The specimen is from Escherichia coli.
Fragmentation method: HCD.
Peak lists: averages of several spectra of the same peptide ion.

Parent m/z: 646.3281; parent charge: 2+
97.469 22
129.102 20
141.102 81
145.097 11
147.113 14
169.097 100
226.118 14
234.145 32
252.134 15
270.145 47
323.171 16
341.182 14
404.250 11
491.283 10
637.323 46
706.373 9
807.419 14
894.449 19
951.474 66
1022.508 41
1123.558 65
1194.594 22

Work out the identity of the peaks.
147.113 y1 +K; 234.145 y2 +S; 404.250 y4 +GI; 491.283 y5 +S; 706.373 y7 +NT; 807.419 y8 +T; 894.449 y9 +S; 951.474 y10 +G; 1022.508 y11 +A; 1123.558 y12 +T; 1194.594 y13 +A; 169.097 b2 +PA; 270.145 b3 +T; 341.182 b4 +A; 129.102 y1-H2O; 252.134 b3-H2O; 323.171 b4-H2O; 141.102 a2; 637.323 parent-H2O(2+)

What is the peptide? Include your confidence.
PATAGSTNTSGISK (prob. 99%)

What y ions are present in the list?
y1, y2, y4, y5, y7, y8, y9, y10, y11, y12 and y13.

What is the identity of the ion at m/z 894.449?
m/z 894.449 is labelled y9, which refers to the last 9 residues (STNTSGISK), charge 1+.